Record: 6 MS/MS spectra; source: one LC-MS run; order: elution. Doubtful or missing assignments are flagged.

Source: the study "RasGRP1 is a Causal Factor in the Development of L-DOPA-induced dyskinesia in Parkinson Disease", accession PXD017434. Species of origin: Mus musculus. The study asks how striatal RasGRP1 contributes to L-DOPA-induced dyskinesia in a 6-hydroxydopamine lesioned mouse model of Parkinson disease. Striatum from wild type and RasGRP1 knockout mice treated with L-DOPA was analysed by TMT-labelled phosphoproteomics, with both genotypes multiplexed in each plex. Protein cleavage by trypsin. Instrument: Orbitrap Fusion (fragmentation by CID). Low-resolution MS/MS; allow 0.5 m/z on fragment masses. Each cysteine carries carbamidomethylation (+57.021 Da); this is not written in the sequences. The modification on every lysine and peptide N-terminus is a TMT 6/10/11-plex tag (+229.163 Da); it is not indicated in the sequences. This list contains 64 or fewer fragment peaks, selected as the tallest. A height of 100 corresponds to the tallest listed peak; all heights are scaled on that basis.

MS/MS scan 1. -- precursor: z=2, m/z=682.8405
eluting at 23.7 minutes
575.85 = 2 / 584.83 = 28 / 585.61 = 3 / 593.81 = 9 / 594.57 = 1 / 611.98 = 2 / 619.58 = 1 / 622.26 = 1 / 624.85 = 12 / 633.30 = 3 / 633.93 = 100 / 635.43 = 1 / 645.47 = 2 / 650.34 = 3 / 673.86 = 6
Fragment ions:
b3-98 622.26
parent-98^2 633.93
parent-18^2 673.86
Call: S(+79.97)RS(+79.97)PATK
Match confidence: 0.60
Next best: none
Observed mass: 1363.666 Da

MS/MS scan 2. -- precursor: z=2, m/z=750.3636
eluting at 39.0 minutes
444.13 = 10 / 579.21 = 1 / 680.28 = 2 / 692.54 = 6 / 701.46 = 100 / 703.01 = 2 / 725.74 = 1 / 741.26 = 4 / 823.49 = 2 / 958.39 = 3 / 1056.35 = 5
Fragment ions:
y5 579.21
y9 1056.35
b2 444.13
y9-98 958.39
b6-98 823.49
parent-98^2 701.46
parent-18^2 741.26
Call: VDGPRS(+79.97)PSYGR
Match confidence: 0.60
Next best: none
Observed mass: 1498.713 Da

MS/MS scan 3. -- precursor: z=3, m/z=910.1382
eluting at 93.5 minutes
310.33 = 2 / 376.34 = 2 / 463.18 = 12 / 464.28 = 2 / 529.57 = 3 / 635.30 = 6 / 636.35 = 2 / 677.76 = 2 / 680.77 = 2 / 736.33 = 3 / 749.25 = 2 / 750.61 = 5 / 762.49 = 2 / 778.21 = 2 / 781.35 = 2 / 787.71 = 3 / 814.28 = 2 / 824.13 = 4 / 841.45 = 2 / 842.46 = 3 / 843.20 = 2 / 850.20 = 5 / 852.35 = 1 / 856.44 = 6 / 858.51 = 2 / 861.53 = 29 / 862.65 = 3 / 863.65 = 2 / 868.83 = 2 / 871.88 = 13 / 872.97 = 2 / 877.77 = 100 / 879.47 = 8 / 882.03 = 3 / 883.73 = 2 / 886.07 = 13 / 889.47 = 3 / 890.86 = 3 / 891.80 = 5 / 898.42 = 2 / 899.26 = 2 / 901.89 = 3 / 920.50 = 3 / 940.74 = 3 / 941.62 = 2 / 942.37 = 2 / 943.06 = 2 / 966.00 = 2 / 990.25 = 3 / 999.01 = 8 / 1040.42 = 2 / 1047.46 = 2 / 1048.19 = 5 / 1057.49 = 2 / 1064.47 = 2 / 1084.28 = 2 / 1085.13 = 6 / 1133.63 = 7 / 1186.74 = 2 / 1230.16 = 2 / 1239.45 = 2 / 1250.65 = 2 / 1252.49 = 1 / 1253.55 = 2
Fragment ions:
y2 463.18
y4 635.30
y7 920.50
b14^2 990.25
b17^2 1133.63
b11-98^2 787.71
b13-98^2 891.80
parent-98^3 877.77
y2 iso1 464.28
y4 iso1 636.35
Call: SAKS(+79.97)EESLTSLHAVDGDSK
Match confidence: 0.30
Next best: SAKSEES(+79.97)LTSLHAVDGDSK, probability 0.30; S(+79.97)AKSEESLTSLHAVDGDSK, probability 0.15; SAKSEESLTS(+79.97)LHAVDGDSK, probability 0.10
Positional isomers that this scan does not fully resolve.
Observed mass: 2727.393 Da

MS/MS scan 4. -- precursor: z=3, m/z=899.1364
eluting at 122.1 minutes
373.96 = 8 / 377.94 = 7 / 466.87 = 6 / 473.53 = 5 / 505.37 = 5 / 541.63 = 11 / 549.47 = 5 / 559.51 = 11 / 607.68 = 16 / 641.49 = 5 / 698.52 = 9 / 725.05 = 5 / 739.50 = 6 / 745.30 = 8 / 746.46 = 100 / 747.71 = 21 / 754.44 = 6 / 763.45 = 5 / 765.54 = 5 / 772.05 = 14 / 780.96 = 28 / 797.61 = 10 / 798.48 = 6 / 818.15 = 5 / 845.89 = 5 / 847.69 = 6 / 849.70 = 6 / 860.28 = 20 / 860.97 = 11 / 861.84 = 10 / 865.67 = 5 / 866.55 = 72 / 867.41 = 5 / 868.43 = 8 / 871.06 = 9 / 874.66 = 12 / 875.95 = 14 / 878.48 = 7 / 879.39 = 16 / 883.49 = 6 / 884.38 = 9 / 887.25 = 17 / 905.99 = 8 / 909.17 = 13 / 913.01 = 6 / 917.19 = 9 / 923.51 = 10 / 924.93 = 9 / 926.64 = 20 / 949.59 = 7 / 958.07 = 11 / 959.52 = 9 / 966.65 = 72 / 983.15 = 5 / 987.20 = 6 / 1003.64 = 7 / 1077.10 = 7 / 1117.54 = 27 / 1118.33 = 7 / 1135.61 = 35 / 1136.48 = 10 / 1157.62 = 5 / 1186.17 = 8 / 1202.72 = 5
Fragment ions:
y2 505.37
y5 746.46
y5^2 373.96
y14^2 780.96
b5 765.54
b6 878.48
b7 949.59
b9 1135.61
b13^2 739.50
y14-18^2 772.05
b9-18 1117.54
b17-18^2 917.19
parent-98^3 866.55
b9 iso1 1136.48
Call: TVGT(+79.97)PIASVPGSTNTGTVPGSEK
Match confidence: 0.80
Next best: none
Observed mass: 2694.387 Da

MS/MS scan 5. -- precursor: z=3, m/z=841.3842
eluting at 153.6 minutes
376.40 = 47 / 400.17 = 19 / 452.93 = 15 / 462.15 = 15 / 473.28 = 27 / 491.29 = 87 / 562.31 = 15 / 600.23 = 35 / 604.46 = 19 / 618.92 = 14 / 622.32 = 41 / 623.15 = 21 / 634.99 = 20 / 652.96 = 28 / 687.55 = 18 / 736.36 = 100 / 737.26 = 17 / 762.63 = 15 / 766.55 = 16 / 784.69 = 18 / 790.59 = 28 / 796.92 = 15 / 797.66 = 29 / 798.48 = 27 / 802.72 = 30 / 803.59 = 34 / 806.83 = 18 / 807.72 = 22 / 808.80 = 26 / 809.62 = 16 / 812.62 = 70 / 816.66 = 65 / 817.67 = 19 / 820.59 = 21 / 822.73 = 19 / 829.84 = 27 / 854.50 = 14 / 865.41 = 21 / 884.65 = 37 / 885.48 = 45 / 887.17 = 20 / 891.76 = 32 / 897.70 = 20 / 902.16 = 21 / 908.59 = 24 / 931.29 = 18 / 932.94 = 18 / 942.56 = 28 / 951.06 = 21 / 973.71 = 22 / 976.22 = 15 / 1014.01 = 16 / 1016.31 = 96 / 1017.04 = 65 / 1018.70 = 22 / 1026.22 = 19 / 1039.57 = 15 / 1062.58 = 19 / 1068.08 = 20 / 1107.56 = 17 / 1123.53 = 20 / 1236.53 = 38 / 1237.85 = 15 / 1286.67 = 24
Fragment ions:
y1 376.40
y2 491.29
y3 622.32
y4 736.36
y6 908.59
y7 1039.57
y8^2 600.23
y9 1286.67
y12^2 806.83
y15^2 1018.70
b2 400.17
b8 1123.53
b9 1236.53
b9^2 618.92
b15^2 951.06
b16^2 1016.31
y2-18 473.28
b15-98^2 902.16
parent-98^3 808.80
y3 iso1 623.15
y4 iso1 737.26
Call: GISQS(+79.97)EPDLSCMTANMDK
Match confidence: 0.55
Next best: GIS(+79.97)QSEPDLSCMTANMDK, probability 0.40
Positional isomers that this scan does not fully resolve.
Observed mass: 2521.131 Da

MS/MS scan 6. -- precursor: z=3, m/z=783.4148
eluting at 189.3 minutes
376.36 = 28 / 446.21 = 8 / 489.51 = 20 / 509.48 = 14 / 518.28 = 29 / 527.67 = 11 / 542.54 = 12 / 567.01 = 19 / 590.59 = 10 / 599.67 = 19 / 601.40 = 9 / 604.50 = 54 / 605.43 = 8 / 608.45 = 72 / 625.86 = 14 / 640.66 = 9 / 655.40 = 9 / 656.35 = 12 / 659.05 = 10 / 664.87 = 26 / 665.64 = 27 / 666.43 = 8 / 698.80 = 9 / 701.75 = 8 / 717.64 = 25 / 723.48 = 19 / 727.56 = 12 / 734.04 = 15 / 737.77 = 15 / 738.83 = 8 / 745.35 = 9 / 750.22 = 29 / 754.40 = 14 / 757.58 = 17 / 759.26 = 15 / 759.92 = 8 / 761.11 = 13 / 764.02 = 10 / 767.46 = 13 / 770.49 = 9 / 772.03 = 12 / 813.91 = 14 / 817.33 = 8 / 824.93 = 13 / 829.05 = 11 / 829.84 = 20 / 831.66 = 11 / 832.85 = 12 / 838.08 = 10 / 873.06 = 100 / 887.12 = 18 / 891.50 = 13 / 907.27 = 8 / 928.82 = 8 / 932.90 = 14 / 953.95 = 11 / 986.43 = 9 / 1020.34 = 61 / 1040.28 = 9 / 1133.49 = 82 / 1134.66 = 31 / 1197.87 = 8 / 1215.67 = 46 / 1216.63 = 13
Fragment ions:
y1 376.36
y2 489.51
y3 604.50
y4 717.64
y5 831.66
y8 1215.67
y8^2 608.45
y9^2 664.87
y12^2 813.91
b4 542.54
b5 723.48
b7 891.50
b7^2 446.21
b8 1020.34
b9 1133.49
b14^2 873.06
b10-98^2 567.01
b13-98^2 767.46
y3 iso1 605.43
b9 iso1 1134.66
y8 iso1 1216.63
Call: GPAST(+79.97)PAELPWTNIDLK
Match confidence: 0.80
Next best: GPAS(+79.97)TPAELPWTNIDLK, probability 0.20
Positional isomers that this scan does not fully resolve.
Observed mass: 2347.223 Da